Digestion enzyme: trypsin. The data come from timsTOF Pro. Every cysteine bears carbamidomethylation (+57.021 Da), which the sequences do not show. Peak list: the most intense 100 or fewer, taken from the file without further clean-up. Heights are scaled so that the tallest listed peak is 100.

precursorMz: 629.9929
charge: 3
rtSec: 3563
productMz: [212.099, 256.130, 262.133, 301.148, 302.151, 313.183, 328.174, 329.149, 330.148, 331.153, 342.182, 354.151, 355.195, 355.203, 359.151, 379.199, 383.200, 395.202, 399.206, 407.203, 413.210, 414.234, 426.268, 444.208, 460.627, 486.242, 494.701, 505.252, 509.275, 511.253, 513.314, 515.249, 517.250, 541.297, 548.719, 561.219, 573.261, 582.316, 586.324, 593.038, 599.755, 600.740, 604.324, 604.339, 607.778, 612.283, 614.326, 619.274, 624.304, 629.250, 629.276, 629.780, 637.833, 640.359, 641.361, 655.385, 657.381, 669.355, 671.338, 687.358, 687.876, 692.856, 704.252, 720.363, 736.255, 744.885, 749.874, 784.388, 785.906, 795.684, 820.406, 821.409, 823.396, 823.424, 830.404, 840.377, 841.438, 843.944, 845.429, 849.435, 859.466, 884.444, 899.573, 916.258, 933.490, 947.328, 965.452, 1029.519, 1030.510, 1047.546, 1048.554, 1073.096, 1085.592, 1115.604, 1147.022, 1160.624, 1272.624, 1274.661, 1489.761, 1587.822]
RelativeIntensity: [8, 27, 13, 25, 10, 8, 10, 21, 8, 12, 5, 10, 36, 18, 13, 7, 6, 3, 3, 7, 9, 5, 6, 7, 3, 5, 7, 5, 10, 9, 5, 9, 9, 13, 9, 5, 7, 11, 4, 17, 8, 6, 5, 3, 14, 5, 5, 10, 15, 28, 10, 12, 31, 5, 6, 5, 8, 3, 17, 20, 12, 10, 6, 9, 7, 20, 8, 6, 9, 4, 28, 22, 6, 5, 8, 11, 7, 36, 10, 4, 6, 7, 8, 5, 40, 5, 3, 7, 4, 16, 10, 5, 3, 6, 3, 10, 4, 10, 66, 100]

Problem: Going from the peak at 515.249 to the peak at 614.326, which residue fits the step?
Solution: The difference is 99.077, which corresponds to valine (V), residue mass 99.068.

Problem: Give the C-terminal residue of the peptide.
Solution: Lysine (K).

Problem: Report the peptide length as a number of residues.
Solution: 17 residues.

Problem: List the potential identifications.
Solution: SNVVDVNINLTDVKDDK
Certainty: very strong

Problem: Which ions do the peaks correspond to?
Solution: 505.252 -> y4+ | 604.324 -> y5+ | 820.406 -> y7+ | 933.490 -> y8+ | 1047.546 -> y9+ | 1160.624 -> y10+ | 1274.661 -> y11+ | 637.833 -> y11++ | 687.358 -> y12++ | 744.885 -> y13++ | 1587.822 -> y14+ | 843.944 -> y15++ | 301.148 -> b3+ | 515.249 -> b5+ | 614.326 -> b6+ | 841.438 -> b8+ | 359.151 -> y3-H2O+ | 586.324 -> y5-H2O+ | 1029.519 -> y9-H2O+ | 1030.510 -> y9-NH3+ | 785.906 -> y14-NH3++ | 383.200 -> b4-NH3+ | 823.424 -> b8-H2O+ | 444.208 -> NLTD internal | 302.151 -> b3+ iso1 | 821.409 -> y7+ iso1 | 1048.554 -> y9+ iso1